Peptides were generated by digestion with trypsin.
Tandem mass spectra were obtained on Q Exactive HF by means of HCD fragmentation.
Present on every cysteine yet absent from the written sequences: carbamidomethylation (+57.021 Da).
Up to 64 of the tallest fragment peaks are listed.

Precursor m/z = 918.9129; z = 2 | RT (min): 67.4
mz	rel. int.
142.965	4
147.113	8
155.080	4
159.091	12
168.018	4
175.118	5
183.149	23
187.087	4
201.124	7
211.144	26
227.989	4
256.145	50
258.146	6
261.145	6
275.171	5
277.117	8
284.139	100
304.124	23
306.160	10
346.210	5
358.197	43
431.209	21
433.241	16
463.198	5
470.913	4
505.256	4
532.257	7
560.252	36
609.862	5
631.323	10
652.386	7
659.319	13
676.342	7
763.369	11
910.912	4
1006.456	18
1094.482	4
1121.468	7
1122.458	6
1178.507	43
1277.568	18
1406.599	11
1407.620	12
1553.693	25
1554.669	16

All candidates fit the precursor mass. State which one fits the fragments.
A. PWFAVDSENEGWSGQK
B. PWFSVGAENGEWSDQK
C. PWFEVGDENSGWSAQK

Candidate C: PWFEVGDENSGWSAQK. Matched b and y ions by option: 7 for A, 6 for B and 15 for C.

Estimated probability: 99%
Peaks accounted for: 147.11 y1; 275.17 y2; 346.21 y3; 433.24 y4; 676.34 y6; 763.37 y7; 1006.46 y9; 1178.51 y11; 1277.57 y12; 1406.60 y13; 1553.69 y14; 284.14 b2; 431.21 b3; 560.25 b4; 659.32 b5; 258.15 y2-NH3; 256.15 a2; 532.26 a4; 631.32 a5; 277.12 internal-FE; 463.20 internal-WFE; 159.09 imm(W)